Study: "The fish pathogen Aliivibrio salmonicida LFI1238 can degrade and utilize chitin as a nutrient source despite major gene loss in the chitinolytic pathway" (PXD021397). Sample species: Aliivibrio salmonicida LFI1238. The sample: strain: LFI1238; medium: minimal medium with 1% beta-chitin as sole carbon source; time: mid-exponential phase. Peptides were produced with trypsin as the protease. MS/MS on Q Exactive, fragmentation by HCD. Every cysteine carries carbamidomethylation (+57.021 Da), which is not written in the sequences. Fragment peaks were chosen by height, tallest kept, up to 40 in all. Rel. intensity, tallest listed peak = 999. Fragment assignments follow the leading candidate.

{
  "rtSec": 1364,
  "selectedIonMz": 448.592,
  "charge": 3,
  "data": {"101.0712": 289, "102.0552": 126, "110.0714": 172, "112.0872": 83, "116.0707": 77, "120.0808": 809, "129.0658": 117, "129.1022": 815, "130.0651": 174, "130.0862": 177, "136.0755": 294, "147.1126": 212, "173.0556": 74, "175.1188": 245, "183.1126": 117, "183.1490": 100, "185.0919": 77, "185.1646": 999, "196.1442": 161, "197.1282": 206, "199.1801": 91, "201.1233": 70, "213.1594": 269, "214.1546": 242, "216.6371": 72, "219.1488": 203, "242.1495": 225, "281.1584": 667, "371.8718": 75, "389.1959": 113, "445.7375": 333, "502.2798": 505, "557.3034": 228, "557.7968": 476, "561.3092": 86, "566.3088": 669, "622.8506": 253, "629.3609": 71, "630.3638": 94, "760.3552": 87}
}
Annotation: 185.1646 -> a2, 566.3088 -> y9^2+, 281.1584 -> y4^2+, 502.2798 -> y8^2+, 557.7968 -> y9-NH3^2+, 445.7375 -> y7^2+, 101.0712 -> imm. Q, 213.1594 -> b2, 622.8506 -> y10^2+, 175.1188 -> y1, 214.1546 -> int LQ-CO, 557.3034 -> y9-H2O^2+, 242.1495 -> int LQ, 102.0552 -> imm. E, 389.1959 -> y6^2+, 760.3552 -> y6-NH3, 561.3092 -> y4, 112.0872 -> imm. R-NH3, 216.6371 -> y3^2+
Rank 1: VLQILTDERTR (firm, 99%)
Modified residues: none
Chemical formula: C57H102N18O19
Share of listed intensity explained: 59%
Cleavages seen: 8 of 10
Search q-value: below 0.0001
Protein: Met repressor (metJ, B6EMM6)
Organism: Aliivibrio salmonicida